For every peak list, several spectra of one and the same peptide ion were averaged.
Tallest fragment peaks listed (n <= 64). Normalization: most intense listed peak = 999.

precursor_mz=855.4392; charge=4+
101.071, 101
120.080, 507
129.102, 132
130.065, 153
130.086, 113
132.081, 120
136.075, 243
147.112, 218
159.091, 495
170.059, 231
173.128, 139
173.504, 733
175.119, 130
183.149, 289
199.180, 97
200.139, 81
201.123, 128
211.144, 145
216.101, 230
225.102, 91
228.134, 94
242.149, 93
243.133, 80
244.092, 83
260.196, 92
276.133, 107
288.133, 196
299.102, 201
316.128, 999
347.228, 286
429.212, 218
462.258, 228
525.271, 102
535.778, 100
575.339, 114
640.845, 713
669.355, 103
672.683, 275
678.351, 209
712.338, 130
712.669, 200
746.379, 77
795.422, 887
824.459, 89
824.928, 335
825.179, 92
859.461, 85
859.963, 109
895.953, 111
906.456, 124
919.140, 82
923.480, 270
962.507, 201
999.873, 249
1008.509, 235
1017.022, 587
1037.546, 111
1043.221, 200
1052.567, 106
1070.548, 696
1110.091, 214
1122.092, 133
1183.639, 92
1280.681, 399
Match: [Acetyl]-WELLQQM[Oxidation]NVDTRPINLEPIFQGYIDSLK (highly likely)
Modifications: acetylation on the N-terminus and oxidation on M7 | Formula: C155H240N38O47S | Calculated mass: 3417.7279 Da | Explained intensity: 50% | Order taken from the database: W1-V9, T11-E17, G22-Y23
Assigned peaks:
- Imm-Q, 101.071
- Imm-F, 120.080
- y1-H2O, 129.102
- y1-NH3, 130.086
- Imm-Y, 136.075
- y1, 147.112
- Imm-W, 159.091
- internal-SL-CO, 173.128
- internal-PI-CO, 183.149
- internal-IN-CO, 200.139
- internal-SL, 201.123
- internal-PI, 211.144
- internal-IN, 228.134
- internal-LQ, 242.149
- internal-EL, 243.133
- y2, 260.196
- internal-FQ, 276.133
- y3, 347.228
- y4, 462.258
- y9++, 535.778
- y5, 575.339
- y11++, 640.845
- y7, 795.422
- y8-NH3, 906.456
- y8, 923.480
- y18++, 1052.567
- y9, 1070.548
- y19++, 1110.091
- y10, 1183.639
- y11, 1280.681

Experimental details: Sampled organism(s): Homo sapiens. Fragmented by HCD.